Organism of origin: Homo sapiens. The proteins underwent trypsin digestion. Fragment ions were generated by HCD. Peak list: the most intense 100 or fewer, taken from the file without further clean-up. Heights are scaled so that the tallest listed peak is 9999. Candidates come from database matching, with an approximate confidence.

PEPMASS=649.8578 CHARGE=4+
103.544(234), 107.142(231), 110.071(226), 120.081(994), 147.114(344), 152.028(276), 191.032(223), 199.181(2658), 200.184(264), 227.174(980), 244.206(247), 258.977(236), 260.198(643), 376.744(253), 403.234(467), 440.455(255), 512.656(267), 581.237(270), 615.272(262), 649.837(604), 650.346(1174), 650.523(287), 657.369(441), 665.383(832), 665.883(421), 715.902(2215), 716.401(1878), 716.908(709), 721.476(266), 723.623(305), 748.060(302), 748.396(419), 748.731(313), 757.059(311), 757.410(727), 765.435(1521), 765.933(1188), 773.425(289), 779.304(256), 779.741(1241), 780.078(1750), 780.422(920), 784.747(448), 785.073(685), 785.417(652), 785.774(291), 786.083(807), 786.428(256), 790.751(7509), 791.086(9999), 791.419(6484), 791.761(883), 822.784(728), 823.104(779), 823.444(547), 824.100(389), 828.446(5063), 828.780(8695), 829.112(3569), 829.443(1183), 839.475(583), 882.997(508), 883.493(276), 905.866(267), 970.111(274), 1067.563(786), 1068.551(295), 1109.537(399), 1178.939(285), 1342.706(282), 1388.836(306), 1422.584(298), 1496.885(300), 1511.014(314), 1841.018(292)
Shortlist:
* ILTERGYSFVTTAEREIVRDIK, good, 90%
Modified residues: none
Chemical formula: C115H190N32O36
Error: +0.0 ppm
Share of listed intensity explained: 75%
Measured neutral mass: 2595.402 Da
Residues whose order the peaks leave open: E4-F9, T12-D20
Ions assigned: y1 147.114, y2 260.198, y11++ 665.383, y12++ 715.902, y13++ 765.435, y19+++ 757.059, y20+++ 790.751, y21+++ 828.446, b2 227.174, b9 1067.563, b20+++ 779.741, a2 199.181, imm F 120.081, a2 M+1 200.184, y11++ M+1 665.883, y12++ M+1 716.401, y12++ M+2 716.908, y13++ M+1 765.933, b20+++ M+1 780.078, y20+++ M+1 791.086, y20+++ M+2 791.419, y21+++ M+1 828.780, y21+++ M+2 829.112, y21+++ M+3 829.443